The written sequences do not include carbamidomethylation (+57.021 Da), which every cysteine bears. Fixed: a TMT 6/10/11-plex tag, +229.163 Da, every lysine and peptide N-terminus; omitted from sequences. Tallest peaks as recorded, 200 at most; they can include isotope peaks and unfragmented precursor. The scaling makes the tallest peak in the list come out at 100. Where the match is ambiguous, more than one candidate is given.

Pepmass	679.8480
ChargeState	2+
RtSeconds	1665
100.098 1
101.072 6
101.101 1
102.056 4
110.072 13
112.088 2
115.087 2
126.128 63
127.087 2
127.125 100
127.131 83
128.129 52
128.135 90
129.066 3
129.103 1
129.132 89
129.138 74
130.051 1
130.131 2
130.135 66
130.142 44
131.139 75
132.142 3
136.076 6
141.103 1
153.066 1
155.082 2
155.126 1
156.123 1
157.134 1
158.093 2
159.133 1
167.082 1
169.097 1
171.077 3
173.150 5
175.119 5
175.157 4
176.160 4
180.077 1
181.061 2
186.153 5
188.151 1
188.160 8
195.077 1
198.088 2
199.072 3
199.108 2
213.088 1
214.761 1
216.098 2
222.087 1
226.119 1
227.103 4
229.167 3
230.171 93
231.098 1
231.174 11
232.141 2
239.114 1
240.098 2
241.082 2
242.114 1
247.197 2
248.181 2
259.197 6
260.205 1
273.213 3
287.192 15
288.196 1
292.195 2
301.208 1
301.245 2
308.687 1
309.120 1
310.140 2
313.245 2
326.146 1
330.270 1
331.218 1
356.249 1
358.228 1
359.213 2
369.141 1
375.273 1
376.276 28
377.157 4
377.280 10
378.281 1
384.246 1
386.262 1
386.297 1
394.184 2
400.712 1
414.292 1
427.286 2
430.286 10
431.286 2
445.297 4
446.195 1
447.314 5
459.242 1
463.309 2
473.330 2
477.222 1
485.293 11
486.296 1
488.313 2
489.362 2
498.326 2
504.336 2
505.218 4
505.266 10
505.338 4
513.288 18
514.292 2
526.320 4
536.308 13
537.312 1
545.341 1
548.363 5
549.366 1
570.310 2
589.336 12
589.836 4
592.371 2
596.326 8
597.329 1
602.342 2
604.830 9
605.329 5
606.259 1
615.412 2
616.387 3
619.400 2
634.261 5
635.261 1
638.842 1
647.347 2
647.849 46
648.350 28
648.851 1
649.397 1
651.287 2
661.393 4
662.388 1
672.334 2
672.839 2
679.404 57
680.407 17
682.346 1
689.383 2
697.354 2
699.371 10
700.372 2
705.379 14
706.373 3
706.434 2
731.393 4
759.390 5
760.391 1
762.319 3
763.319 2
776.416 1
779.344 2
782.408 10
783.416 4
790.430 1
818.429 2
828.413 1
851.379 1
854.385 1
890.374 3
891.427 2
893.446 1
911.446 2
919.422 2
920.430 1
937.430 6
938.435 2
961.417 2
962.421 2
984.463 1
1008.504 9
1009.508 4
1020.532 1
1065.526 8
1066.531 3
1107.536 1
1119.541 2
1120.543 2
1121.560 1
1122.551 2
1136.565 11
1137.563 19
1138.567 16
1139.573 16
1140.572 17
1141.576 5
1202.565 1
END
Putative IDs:
1) GPEM(+15.99)YCK, 95%
Formula: C53[13C]8H97N11[15N]2O17S2 | Theoretical neutral mass: 1357.6776 Da | Precursor mass error: +2.8 ppm | Protein: Laminin subunit alpha-2 (Lama2, Q60675) | Species: Mus musculus
Ions assigned:
| m/z | ion |
|---|---|
| 102.056 | imm E |
| 126.128 | reporter ion |
| 127.125 | reporter ion |
| 127.131 | reporter ion |
| 128.129 | reporter ion |
| 128.135 | reporter ion |
| 129.132 | reporter ion |
| 129.138 | reporter ion |
| 130.131 | reporter ion |
| 130.135 | reporter ion |
| 130.142 | reporter ion |
| 131.139 | reporter ion |
| 132.142 | reporter ion+i |
| 136.076 | imm Y |
| 230.171 | tag ion |
| 231.174 | tag ion+i |
| 259.197 | a1 |
| 287.192 | b1 |
| 288.196 | b1+i |
| 356.249 | a2 |
| 376.276 | y1 |
| 377.280 | y1+i |
| 378.281 | y1+2i |
| 384.246 | b2 |
| 485.293 | a3 |
| 486.296 | a3+i |
| 513.288 | b3 |
| 514.292 | b3+i |
| 536.308 | y2 |
| 537.312 | y2+i |
| 596.326 | b4-CH4SO |
| 597.329 | b4-CH4SO+i |
| 647.849 | p-CH4SO^2 |
| 648.350 | p-CH4SO^2+i |
| 648.851 | p-CH4SO^2+2i |
| 682.346 | y3-NH3 |
| 699.371 | y3 |
| 700.372 | y3+i |
| 759.390 | b5-CH4SO |
| 760.391 | b5-CH4SO+i |
| 782.408 | y4-CH4SO |
| 783.416 | y4-CH4SO+i |
| 911.446 | y5-CH4SO |
| 919.422 | b6-CH4SO |
| 920.430 | b6-CH4SO+i |
| 1008.504 | y6-CH4SO |
| 1009.508 | y6-CH4SO+i |

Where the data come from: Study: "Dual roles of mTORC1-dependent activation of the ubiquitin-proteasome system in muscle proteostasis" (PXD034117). Organism(s): Mus musculus. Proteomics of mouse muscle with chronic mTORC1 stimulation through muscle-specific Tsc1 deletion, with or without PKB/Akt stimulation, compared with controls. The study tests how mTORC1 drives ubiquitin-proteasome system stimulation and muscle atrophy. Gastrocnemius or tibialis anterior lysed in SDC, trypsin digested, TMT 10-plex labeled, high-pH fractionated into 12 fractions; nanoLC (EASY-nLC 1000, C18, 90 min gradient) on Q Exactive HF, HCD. The proteins had been digested by trypsin. The spectra were recorded on Q Exactive HF.